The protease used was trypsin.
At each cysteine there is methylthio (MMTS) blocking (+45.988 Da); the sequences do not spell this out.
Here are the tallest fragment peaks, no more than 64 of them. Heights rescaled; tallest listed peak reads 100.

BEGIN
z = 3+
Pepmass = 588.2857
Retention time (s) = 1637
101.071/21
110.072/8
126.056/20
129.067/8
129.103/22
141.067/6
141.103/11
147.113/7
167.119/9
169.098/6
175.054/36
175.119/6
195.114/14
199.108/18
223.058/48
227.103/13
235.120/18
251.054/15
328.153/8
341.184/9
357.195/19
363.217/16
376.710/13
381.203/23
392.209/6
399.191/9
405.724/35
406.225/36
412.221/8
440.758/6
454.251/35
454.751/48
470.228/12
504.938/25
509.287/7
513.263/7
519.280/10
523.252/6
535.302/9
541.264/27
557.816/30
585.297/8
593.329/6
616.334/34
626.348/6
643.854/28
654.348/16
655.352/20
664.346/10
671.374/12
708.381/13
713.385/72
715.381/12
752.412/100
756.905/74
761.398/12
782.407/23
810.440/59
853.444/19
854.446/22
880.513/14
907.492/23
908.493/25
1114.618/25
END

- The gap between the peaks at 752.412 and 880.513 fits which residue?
  A residue mass of 128.095, that of lysine (K), matches the observed gap of 128.101.

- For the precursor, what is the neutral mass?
  The value is 1761.835 Da, the product of (m/z − 1.00728) and 3.

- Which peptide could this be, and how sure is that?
  TCPETAPHKPYVAFR
Match confidence: very strong

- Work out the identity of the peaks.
  175.119 y1 +R, 655.352 y5, 752.412 y6 +P, 376.710 y6^2, 880.513 y7 +K, 440.758 y7^2, 509.287 y8^2 +H, 1114.618 y9 +P, 557.816 y9^2, 593.329 y10^2 +A, 643.854 y11^2 +T, 708.381 y12^2 +E, 756.905 y13^2 +P, 504.938 y13^3, 251.054 b2 +TC, 223.058 a2, 328.153 PET internal, 363.217 PHK internal, 399.191 PETA internal, 110.072 imm H